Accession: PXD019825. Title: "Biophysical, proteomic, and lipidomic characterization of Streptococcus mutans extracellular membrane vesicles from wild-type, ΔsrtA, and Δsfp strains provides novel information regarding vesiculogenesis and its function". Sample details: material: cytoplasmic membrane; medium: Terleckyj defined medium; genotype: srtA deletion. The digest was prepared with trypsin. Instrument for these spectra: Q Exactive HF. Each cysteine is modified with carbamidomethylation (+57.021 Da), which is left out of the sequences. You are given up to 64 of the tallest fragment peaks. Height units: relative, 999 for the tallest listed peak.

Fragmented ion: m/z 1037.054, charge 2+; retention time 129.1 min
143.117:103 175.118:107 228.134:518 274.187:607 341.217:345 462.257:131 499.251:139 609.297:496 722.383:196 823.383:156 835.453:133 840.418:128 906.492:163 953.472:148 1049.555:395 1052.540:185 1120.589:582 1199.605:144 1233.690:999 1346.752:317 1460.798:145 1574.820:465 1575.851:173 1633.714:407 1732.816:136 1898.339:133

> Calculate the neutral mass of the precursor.
A neutral mass of 2072.093 Da follows from (m/z − 1.00728) × 2.

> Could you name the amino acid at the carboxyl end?
Residue: arginine (R).

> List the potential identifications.
AVDNVNNIIAE[Methyl]ALIGYDVR, fairly confident, 90%

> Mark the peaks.
| m/z | ion |
|---|---|
| 175.118 | y1 |
| 274.187 | y2 |
| 609.297 | y5 |
| 722.383 | y6 |
| 835.453 | y7 |
| 906.492 | y8 |
| 1049.555 | y9 |
| 1120.589 | y10 |
| 1233.690 | y11 |
| 1346.752 | y12 |
| 1460.798 | y13 |
| 499.251 | b5 |
| 840.418 | b8 |
| 823.383 | b8-NH3 |
| 143.117 | a2 |
| 228.134 | internal NI |
| 341.217 | internal NII |